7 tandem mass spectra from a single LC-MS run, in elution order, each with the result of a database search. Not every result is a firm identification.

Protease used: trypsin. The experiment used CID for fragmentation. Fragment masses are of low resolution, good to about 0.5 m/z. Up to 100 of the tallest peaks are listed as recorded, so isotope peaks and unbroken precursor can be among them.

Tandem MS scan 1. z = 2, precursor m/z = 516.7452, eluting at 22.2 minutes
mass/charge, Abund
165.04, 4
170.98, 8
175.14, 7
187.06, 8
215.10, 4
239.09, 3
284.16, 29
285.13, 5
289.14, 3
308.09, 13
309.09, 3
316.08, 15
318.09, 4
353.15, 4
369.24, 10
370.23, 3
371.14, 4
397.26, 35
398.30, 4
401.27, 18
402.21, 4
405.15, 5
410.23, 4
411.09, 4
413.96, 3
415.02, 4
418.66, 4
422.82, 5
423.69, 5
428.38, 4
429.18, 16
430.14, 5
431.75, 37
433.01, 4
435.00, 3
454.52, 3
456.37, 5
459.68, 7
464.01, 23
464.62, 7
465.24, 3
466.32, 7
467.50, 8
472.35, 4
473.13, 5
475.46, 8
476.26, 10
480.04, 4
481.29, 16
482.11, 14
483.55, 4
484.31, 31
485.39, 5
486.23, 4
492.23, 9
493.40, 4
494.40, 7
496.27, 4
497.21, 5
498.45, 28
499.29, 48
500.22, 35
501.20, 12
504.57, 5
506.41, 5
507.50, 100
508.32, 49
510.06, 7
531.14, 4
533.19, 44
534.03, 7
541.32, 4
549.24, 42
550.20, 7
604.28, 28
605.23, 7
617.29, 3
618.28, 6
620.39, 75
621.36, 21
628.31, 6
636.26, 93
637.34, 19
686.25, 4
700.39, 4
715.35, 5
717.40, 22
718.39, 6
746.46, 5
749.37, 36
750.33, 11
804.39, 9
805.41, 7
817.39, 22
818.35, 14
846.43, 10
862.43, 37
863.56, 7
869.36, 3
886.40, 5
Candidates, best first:
* DAELAGEEAK 98%
Chemical formula: C42H69N11O19
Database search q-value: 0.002
Peak annotations: 476.26 (y4), 533.19 (y5), 604.28 (y6), 717.40 (y7), 846.43 (y8), 187.06 (b2), 316.08 (b3), 429.18 (b4), 686.25 (b7), 886.40 (b9), 401.27 (a4), 507.50 (precursor-H2O(2+)), 430.14 (b4 isotope), 534.03 (y5 isotope), 605.23 (y6 isotope), 718.39 (y7 isotope)

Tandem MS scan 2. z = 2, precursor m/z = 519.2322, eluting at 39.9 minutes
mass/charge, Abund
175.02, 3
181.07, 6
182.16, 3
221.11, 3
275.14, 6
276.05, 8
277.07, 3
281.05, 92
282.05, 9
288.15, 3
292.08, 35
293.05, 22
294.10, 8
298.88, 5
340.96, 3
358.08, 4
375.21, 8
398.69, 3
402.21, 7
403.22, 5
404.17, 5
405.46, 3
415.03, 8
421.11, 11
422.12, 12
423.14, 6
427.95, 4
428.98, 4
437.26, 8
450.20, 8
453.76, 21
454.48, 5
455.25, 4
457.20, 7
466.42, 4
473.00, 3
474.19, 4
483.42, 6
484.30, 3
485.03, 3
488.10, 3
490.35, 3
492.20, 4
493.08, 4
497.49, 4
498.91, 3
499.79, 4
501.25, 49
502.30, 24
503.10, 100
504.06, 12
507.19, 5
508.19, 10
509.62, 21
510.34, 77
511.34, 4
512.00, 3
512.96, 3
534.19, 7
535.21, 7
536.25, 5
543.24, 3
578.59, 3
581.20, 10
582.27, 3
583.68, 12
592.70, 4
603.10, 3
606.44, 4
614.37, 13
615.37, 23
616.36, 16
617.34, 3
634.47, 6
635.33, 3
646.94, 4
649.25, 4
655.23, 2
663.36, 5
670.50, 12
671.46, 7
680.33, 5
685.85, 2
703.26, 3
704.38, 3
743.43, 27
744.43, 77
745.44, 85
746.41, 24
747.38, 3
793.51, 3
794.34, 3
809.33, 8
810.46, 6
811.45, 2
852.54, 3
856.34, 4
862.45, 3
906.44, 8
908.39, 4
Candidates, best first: not identified

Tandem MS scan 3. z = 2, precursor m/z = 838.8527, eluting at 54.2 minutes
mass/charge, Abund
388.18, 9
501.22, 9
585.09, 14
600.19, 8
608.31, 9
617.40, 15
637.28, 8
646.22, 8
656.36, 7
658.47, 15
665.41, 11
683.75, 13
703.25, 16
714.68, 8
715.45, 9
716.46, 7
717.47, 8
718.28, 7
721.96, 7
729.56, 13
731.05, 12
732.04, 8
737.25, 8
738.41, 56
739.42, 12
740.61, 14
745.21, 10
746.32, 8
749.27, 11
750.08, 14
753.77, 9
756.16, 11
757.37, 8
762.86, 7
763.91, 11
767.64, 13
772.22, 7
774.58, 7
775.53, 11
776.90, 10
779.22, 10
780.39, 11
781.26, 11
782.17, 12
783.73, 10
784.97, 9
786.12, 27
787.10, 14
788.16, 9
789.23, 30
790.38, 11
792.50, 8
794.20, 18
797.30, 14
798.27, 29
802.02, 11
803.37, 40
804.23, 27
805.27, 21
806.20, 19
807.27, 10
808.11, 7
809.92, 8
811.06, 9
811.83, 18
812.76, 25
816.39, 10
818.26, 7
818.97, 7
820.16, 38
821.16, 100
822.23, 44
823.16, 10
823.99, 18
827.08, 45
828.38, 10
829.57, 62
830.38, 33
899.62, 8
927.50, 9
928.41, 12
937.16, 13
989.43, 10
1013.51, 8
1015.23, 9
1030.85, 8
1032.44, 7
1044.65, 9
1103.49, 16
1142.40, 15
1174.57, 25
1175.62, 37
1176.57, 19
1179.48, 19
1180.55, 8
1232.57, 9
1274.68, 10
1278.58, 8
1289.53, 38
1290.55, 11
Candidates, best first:
* NSWGENWGESGYYK 95%
Chemical formula: C76H97N19O25
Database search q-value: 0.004
Peak annotations: 617.40 (y5), 803.37 (y7), 989.43 (y8), 1103.49 (y9), 1232.57 (y10), 1289.53 (y11), 738.41 (y12(2+)), 388.18 (b3), 600.19 (y5-NH3), 1032.44 (a9), 829.57 (precursor-H2O(2+)), 804.23 (y7 isotope), 1290.55 (y11 isotope)

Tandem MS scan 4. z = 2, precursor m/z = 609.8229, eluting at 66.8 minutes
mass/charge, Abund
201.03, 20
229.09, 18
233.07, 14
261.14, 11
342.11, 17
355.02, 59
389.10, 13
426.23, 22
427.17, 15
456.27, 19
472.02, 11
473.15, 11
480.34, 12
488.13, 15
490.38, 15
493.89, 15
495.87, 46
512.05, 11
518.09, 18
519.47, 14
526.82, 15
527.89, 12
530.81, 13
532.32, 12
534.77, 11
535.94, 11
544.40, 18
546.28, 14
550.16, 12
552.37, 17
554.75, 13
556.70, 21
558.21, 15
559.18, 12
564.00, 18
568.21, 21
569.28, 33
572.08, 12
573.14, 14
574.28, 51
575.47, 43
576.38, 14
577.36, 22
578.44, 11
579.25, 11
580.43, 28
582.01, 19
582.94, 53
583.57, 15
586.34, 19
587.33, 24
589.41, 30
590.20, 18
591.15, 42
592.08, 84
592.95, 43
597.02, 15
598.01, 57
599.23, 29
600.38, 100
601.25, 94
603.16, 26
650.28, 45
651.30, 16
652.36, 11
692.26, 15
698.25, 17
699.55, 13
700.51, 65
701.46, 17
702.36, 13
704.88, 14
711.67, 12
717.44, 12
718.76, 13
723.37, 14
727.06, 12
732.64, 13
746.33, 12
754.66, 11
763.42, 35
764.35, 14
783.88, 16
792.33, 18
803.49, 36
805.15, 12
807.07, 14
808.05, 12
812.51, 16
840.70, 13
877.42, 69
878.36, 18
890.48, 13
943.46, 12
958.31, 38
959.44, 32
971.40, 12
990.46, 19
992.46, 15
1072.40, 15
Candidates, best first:
* DLLNLC(cam)EITK 98%
Chemical formula: C52H91N13O18S
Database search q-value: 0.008
Peak annotations: 490.38 (y4), 650.28 (y5), 763.42 (y6), 877.42 (y7), 990.46 (y8), 495.87 (y8(2+)), 229.09 (b2), 342.11 (b3), 456.27 (b4), 569.28 (b5), 971.40 (b8), 1072.40 (b9), 201.03 (a2), 552.37 (b5-NH3 or y9(2+)), 651.30 (y5 isotope), 764.35 (y6 isotope), 878.36 (y7 isotope)

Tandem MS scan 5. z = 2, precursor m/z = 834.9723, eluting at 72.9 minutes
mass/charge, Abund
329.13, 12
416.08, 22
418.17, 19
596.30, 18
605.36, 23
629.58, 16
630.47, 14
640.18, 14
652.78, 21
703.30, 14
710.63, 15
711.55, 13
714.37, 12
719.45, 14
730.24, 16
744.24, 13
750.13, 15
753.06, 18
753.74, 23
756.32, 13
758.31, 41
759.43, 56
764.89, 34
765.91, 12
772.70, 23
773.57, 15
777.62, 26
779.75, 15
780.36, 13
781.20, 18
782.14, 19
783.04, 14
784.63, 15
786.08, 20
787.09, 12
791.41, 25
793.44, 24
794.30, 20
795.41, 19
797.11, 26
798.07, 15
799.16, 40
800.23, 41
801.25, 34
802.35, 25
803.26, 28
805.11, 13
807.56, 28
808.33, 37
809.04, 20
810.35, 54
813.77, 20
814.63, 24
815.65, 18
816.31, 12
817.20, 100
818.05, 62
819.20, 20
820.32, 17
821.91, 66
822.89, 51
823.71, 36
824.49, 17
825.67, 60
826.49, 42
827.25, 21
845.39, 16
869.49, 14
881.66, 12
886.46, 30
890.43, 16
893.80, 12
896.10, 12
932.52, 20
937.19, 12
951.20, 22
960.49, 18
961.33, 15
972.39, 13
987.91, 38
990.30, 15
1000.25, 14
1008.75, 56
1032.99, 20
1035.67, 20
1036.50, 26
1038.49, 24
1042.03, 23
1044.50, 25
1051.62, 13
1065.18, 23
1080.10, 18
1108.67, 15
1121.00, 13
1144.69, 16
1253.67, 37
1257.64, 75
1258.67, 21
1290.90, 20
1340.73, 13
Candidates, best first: no reliable match

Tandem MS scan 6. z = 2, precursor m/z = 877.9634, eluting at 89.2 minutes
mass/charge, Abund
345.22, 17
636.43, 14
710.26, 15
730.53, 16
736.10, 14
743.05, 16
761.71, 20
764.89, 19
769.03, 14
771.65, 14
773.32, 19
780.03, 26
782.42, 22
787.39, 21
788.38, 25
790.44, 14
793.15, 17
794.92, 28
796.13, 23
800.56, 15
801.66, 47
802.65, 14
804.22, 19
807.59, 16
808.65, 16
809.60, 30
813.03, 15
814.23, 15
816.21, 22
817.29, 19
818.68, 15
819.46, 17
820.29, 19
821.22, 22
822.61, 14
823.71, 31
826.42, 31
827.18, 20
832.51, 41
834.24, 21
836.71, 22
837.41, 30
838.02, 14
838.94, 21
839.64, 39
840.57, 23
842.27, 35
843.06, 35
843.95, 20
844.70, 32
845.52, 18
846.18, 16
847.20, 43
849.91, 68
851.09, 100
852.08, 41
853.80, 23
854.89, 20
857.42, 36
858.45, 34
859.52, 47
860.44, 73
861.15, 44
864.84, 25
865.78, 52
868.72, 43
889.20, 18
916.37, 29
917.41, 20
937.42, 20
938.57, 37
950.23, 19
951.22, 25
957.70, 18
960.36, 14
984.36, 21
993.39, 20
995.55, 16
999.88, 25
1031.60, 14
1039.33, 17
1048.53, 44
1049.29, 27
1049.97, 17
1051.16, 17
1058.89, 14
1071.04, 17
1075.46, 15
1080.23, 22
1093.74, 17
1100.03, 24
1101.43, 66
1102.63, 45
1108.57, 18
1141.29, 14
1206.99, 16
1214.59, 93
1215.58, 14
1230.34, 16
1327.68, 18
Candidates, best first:
* SSGPVILYVEDLFTSK 80%
* other 20%
Peak annotations: 710.26 (y6), 839.64 (y7), 938.57 (y8), 1101.43 (y9), 1214.59 (y10), 1327.68 (y11), 636.43 (b7-H2O), 868.72 (precursor-H2O(2+)), 840.57 (y7 isotope), 1215.58 (y10 isotope)

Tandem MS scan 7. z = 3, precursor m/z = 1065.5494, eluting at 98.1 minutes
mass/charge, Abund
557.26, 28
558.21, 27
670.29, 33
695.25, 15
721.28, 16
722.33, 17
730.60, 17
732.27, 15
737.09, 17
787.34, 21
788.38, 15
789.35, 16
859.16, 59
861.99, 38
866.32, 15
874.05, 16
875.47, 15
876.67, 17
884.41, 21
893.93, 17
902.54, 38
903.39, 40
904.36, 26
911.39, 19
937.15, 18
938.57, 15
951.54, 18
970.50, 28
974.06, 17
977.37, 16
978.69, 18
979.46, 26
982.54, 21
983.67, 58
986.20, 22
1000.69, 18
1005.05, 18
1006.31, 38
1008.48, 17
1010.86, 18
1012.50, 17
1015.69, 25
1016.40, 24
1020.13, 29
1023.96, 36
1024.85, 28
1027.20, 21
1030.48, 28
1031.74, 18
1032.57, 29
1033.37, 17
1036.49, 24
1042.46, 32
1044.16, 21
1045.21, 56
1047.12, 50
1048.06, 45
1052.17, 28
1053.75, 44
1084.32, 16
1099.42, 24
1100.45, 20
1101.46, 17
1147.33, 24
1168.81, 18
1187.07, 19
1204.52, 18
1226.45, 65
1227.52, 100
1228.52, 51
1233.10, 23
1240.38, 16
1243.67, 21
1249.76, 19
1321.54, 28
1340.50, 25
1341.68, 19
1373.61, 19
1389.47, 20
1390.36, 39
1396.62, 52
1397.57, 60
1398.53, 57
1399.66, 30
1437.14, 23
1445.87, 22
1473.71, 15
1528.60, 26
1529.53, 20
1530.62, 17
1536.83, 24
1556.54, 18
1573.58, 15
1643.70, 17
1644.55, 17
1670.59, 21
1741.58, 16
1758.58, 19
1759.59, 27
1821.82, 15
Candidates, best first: no peptide assigned